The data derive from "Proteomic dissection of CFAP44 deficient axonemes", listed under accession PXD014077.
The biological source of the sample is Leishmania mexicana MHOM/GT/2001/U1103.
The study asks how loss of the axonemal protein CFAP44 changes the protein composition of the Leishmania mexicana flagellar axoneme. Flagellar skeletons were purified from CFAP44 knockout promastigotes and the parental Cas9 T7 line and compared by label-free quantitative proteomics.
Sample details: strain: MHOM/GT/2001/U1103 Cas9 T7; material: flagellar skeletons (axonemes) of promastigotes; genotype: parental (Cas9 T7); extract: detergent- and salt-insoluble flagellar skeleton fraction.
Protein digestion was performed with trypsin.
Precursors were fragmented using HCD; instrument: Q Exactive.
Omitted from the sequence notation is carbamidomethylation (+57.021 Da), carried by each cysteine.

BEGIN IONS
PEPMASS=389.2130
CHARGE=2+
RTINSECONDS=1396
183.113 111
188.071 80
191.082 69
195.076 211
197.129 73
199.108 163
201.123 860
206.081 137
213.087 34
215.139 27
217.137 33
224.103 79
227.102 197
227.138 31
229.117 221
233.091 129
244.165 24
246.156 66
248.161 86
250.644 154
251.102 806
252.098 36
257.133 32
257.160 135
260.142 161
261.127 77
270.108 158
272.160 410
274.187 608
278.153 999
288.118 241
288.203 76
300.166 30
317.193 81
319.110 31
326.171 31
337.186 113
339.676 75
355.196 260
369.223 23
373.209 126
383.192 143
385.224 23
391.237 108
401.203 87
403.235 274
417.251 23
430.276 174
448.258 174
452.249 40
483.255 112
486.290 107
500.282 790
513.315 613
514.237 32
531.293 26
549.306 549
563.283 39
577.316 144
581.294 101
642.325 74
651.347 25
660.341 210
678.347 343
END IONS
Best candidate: VPEGFTK
Estimated probability: 0.85
Lower-ranked matches: VETGIMK (confidence 0.10)
More than one sequence is compatible with the scan.
Elemental formula: C36H56N8O11; Theoretical neutral mass: 776.4069 Da; Bond coverage: 5 of 6; Taxon: Leishmania mexicana; Observed mass: 776.411 Da; Residues the ladder does not order: T6-K7
Fragment ions for the first candidate:
b2 197.129
y2 248.161
b3 326.171
y6 2+ 339.676
a4 355.196
b4 383.192
y4 452.249
y5-H2O 563.283
y5 581.294
y6-H2O 660.341
y6 678.347